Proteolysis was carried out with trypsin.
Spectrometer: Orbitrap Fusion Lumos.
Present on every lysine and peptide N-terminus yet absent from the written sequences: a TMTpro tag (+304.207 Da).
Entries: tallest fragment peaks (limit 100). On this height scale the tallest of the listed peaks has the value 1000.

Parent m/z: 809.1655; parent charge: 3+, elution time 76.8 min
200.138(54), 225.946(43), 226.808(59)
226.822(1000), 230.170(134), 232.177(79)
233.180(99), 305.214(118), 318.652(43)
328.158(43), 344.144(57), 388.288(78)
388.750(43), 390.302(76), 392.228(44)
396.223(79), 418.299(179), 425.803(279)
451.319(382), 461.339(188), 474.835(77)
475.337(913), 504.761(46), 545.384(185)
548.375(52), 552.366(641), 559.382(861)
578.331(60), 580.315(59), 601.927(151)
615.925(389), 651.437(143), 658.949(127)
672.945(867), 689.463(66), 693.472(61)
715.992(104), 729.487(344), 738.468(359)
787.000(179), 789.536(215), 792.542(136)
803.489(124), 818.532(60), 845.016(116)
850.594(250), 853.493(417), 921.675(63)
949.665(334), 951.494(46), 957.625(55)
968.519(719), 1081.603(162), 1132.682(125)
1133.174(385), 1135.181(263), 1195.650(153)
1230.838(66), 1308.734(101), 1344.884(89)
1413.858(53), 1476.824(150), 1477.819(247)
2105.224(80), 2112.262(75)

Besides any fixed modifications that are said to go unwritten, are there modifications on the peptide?
Yes: deamidation on N9.

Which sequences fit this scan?
LKVPAININ[+0.9840]DSVTK (0.99)

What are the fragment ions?
305.214: intact tag
344.144: IN[+0.9840]D internal
390.302: a1
396.223: PAIN internal
418.299: b1
425.803: b2²⁺
451.319: y1
475.337: b3²⁺
552.366: y2
559.382: b5²⁺
615.925: b6²⁺
651.437: y3
672.945: b7²⁺
729.487: b8²⁺
738.468: y4
787.000: b9²⁺
803.489: parent-NH3³⁺
850.594: b2
853.493: y5
921.675: a3
949.665: b3
951.494: y6-NH3
968.519: y6
1081.603: y7
1195.650: y8
1230.838: b6
1308.734: y9
1344.884: b7
1476.824: y11
1477.819: y11 iso1

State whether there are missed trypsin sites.
The enzyme failed to cut after K2, giving a count of 1.

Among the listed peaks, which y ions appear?
y1, y2, y3, y4, y5, y6, y7, y8, y9 and y11.

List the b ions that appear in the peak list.
b1, b2, b3, b5, b6, b7, b8 and b9.

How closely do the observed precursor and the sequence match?
The theoretical m/z is 809.1664, which gives an error of -1.1 ppm.